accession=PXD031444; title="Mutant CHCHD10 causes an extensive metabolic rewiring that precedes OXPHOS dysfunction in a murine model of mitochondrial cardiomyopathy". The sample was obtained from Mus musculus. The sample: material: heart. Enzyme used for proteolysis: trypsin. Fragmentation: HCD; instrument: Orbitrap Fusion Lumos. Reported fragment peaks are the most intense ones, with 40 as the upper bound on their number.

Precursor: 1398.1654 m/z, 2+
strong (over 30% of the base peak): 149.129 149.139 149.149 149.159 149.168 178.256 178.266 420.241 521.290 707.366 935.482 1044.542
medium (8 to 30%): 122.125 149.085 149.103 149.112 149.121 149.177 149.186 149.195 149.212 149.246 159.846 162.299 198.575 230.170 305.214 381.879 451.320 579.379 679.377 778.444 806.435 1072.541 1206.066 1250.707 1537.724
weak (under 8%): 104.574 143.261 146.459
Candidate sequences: {"[TMTpro]-DTWVEHWPEAEEC[Carbamidomethyl]QDQK[TMTpro]": 0.99}
Modifications: a TMTpro tag on the N-terminus, carbamidomethylation on C13 and a TMTpro tag on K17
Molecular formula: C110[13C]14H181N27[15N]4O40S
Calculated monoisotopic mass: 2794.3154 Da
Backbone bonds with an ion: 9 of 16
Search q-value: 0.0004
Protein: Complement C3 (C3, P01027)
Organism: Mus musculus
Residues whose order the peaks leave open: P8-D15
Fragment matches:
451.320 → y(1)
579.379 → y(2)
1537.724 → y(10)
420.241 → b(1)
521.290 → b(2)
707.366 → b(3)
806.435 → b(4)
935.482 → b(5)
1072.541 → b(6)
679.377 → a(3)
778.444 → a(4)
1044.542 → a(6)
305.214 → intact tag